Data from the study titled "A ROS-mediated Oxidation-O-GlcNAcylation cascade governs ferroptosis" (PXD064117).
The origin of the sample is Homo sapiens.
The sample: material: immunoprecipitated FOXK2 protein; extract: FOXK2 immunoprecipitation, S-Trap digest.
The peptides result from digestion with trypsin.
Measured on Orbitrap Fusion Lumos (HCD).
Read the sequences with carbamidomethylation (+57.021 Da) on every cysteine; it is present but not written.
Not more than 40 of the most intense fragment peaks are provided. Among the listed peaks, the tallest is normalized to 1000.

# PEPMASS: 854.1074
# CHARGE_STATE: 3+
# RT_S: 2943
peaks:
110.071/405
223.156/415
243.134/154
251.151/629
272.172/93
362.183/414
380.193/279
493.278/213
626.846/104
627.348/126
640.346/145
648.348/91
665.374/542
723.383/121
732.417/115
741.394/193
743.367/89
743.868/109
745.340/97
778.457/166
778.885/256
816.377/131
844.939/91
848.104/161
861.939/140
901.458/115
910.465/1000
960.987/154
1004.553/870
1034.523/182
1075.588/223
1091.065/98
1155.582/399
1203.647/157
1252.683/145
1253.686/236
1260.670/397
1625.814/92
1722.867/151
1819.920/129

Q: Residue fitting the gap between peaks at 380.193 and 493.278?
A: The interval measures 113.085 and matches leucine or isoleucine (L/I), residue mass 113.084.

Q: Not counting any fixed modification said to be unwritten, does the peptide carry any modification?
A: None to report.

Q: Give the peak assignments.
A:
mz,ion
110.071,immonium H
223.156,a2
243.134,internal LE
251.151,b2
272.172,y2
362.183,b3-H2O
380.193,b3
493.278,b4
640.346,b5
648.348,y6-NH3
665.374,y6
723.383,b6-H2O
741.394,b6
743.367,b16++
743.868,b16++ iso1
778.457,y7
778.885,b17++
848.104,prec-H2O+++
861.939,y19++
901.458,y20-H2O++
910.465,y20++
960.987,y21++
1004.553,y9
1034.523,y22++
1075.588,y10
1091.065,y23++
1155.582,y24++
1203.647,y12
1260.670,y13
1625.814,y18
1722.867,y19
1819.920,y20

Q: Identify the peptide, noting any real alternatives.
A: HLEIFTPPGGGGHGGAAPELPPAQPR, 0.99